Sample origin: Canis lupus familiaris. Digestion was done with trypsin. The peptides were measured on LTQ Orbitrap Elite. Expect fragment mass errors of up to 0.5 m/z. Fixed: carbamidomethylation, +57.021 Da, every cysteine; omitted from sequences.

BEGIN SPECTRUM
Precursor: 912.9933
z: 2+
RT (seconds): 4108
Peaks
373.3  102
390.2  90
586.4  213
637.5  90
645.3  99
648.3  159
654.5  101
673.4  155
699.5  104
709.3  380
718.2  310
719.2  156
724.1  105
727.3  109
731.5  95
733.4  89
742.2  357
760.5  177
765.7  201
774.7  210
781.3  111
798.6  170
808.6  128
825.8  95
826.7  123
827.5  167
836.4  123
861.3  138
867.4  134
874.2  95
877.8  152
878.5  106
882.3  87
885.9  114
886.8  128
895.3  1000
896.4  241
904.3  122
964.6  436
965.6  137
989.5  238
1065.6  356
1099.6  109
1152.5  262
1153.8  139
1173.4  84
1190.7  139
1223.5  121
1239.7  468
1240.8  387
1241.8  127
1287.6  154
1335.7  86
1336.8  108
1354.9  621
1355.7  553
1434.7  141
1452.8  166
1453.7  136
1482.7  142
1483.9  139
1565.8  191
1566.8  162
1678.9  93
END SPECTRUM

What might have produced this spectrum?
ATGLKDSSTGANSYVIIK
Match probability: 0.99

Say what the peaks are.
373.3 [y3], 586.4 [b6], 645.3 [a7], 673.4 [b7], 742.2 [y14(2+)], 760.5 [b8], 798.6 [y15(2+)], 836.4 [y7], 877.8 [y17(2+)], 904.3 [prec-H2O(2+)], 964.6 [y9], 965.6 [y9 M+1], 989.5 [b11], 1065.6 [y10], 1152.5 [y11], 1190.7 [b13], 1239.7 [y12], 1240.8 [y12 M+1], 1335.7 [b14-H2O], 1354.9 [y13], 1355.7 [y13 M+1], 1434.7 [b15-H2O], 1452.8 [b15], 1453.7 [b15 M+1], 1482.7 [y14], 1483.9 [y14 M+1], 1565.8 [b16], 1566.8 [b16 M+1], 1678.9 [b17]

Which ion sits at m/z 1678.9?
m/z: 1678.9 | Ion: b17 | Description: the first 17 residues (ATGLKDSSTGANSYVII), charge 1+

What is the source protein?
Calpain-5 (CAPN5, A0A8C0P1B0), residues 526 to 543.

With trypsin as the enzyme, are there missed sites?
The peptide has 1, after K5.

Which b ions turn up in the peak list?
b6, b7, b8, b11, b13, b15, b16 and b17.